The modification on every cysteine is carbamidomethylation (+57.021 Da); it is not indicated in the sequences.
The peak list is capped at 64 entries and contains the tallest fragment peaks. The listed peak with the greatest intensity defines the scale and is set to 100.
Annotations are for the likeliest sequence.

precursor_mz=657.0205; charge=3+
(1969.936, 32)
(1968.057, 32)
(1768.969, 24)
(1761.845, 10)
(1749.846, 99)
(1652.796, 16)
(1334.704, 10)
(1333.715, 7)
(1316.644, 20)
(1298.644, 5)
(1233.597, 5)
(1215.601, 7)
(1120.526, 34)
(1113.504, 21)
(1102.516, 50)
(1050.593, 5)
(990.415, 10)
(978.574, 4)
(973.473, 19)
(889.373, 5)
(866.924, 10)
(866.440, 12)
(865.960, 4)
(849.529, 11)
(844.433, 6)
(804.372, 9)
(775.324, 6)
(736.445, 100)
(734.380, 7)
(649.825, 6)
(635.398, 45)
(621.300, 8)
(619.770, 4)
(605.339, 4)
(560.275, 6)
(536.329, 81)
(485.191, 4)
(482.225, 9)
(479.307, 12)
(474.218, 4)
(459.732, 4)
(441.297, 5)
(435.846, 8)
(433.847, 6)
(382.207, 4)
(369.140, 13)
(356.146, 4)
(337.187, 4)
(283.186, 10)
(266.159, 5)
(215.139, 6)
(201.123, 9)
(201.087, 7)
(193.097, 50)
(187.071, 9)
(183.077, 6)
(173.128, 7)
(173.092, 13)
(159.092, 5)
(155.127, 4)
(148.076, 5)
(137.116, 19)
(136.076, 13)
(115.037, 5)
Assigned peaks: 155.127: y1, 283.186: y2, 479.307: y4, 536.329: y5, 635.398: y6, 736.445: y7, 849.529: y8, 978.574: y9, 1333.715: y12, 1768.969: y16, 201.087: b2, 1120.526: b10, 137.116: y1-H2O, 266.159: y2-NH3, 183.077: b2-H2O, 369.140: b4-H2O, 482.225: b5-H2O, 844.433: b8-H2O, 973.473: b9-H2O, 1102.516: b10-H2O, 1215.601: b11-H2O, 1316.644: b12-H2O, 173.092: a2, 173.128: internal TV-CO, 187.071: internal GE, 201.123: internal TV, 215.139: internal IT, 356.146: internal PEE, 382.207: internal GPVQ, 485.191: internal PEEE
Peptide: EAGELK(+8)PEEEITVGPVQK(+8) - 99%
Modifications: a heavy SILAC label on K6 and a heavy SILAC label on K18
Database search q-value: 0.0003
Source protein: Coatomer subunit beta (COPB1, P53618)
Location: 496-513
Neutral mass: 1968.040 Da
Residues whose order the peaks leave open: E1-A2, G3-K6, P7-E9, P15-V16

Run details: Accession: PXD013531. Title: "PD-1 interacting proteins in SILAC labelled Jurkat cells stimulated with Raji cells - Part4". The sample originates from Homo sapiens. Jurkat-PD-1-OST cells mixed with SILAC heavy (Lys8/Arg10) Raji cells plus SEE, lysed in n-dodecyl-β-maltoside, Strep-Tactin affinity purification, trypsin digestion; Orbitrap Fusion Lumos HCD data-dependent acquisition. Recorded for this sample: strain: Jurkat T cells with heavy-labelled Raji B cells; material: PD-1-OST affinity-purified complexes from cell lysate; extract: Strep-Tactin affinity purification. The protease used was trypsin. Instrument for these spectra: Orbitrap Fusion Lumos. The software merged each recognised isotope cluster into one peak at charge 1.